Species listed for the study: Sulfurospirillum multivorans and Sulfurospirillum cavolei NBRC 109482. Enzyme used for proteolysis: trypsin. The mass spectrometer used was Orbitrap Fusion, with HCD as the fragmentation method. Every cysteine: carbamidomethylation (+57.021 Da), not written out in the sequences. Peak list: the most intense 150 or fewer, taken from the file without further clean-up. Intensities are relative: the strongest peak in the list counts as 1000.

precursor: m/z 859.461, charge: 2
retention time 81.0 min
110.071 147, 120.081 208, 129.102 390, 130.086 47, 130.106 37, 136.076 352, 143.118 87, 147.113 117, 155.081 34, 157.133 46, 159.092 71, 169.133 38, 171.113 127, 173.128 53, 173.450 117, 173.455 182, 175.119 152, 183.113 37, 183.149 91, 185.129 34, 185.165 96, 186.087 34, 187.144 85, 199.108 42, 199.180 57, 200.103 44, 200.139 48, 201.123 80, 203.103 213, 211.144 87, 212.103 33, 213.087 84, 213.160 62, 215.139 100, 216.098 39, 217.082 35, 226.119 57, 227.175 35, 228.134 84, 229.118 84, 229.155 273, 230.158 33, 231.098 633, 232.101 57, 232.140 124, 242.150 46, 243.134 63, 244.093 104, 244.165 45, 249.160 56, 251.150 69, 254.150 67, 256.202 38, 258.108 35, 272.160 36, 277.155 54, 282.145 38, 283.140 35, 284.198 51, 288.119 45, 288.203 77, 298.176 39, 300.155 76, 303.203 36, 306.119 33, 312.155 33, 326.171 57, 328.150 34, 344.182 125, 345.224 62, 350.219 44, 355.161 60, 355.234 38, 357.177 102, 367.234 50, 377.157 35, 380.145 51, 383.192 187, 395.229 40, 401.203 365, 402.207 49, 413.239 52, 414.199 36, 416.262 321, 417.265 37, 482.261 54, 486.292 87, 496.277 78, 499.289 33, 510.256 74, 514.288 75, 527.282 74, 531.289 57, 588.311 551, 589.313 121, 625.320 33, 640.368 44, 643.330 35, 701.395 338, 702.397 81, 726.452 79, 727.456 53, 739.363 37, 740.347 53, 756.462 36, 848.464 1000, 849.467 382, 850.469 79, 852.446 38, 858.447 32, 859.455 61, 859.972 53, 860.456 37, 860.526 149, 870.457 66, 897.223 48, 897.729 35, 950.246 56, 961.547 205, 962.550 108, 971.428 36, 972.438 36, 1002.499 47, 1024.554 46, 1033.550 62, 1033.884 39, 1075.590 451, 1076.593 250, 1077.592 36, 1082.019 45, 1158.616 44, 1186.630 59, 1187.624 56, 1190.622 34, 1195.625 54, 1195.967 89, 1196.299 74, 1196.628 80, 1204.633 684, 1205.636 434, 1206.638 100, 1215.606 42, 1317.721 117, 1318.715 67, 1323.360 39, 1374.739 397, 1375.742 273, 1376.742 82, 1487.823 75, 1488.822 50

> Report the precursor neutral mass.
By the relation M = (m/z − 1.00728) × 2, M is 1716.907 Da.

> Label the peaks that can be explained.
175.119 is y1; 232.140 is y2; 345.224 is y3; 416.262 is y4; 531.289 is y5; 588.311 is y6; 701.395 is y7; 848.464 is y8; 961.547 is y9; 1075.590 is y10; 1204.633 is y11; 1317.721 is y12; 1374.739 is y13; 1487.823 is y14; 231.098 is b2; 344.182 is b3; 401.203 is b4; 514.288 is b5; 643.330 is b6; 870.457 is b8; 1186.630 is y11-18; 213.087 is b2-18; 326.171 is b3-18; 383.192 is b4-18; 496.277 is b5-18; 625.320 is b6-18; 739.363 is b7-18; 740.347 is b7-17; 852.446 is b8-18; 203.103 is a2; 486.292 is a5; 859.455 is parent^2+; 143.118 is internal IG-28; 157.133 is internal AL-28; 171.113 is internal IG; 185.129 is internal AL; 200.139 is internal NI-28; 215.139 is internal EI-28; 216.098 is internal EN-28; 228.134 is internal NI; 242.150 is internal ALG; 243.134 is internal EI; 244.093 is internal EN; 282.145 is internal EIG-18; 284.198 is internal IGI; 300.155 is internal EIG; 357.177 is internal IEN; 413.239 is internal EIGI; 414.199 is internal GIEN; 120.081 is Imm-F; 232.101 is b2 M+1; 402.207 is b4 M+1; 417.265 is y4 M+1; 589.313 is y6 M+1; 702.397 is y7 M+1; 849.467 is y8 M+1; 850.469 is y8 M+2; 962.550 is y9 M+1; 1076.593 is y10 M+1; 1077.592 is y10 M+2; 1187.624 is y11-18 M+1; 1205.636 is y11 M+1; 1206.638 is y11 M+2; 1318.715 is y12 M+1; 1375.742 is y13 M+1; 1376.742 is y13 M+2; 1488.822 is y14 M+1

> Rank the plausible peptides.
TEIGIENIFIGDALGR
Match confidence: 99%

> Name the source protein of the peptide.
Molybdopterin molybdenumtransferase (moeA, A0AA86AQZ8, Sulfurospirillum multivorans), residues 21 to 36.